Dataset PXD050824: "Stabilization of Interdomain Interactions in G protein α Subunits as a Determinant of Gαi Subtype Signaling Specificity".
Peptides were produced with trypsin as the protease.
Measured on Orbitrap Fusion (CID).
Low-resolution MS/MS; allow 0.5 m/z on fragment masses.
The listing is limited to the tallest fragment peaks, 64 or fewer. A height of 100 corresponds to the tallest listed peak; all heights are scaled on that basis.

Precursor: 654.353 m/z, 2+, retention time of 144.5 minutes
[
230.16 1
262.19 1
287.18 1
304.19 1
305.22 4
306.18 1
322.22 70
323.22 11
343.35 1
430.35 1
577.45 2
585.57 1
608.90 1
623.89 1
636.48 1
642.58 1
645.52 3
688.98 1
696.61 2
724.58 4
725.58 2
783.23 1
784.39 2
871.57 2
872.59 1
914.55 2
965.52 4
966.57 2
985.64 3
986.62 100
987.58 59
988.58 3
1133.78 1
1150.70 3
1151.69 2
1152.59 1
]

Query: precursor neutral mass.
1306.691 Da, calculated as (m/z − 1.00728) × 2.

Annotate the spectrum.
{"322.22": "y2 +FR", "965.52": "y7", "724.58": "b4", "871.57": "b5 +F", "986.62": "b6 +D", "305.22": "y2-NH3", "645.52": "parent-H2O++", "725.58": "b4 M+1", "872.59": "b5 M+1", "966.57": "y7 M+1", "987.58": "b6 M+1"}

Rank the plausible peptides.
[+229.1629]-LSFFFDFR - 99%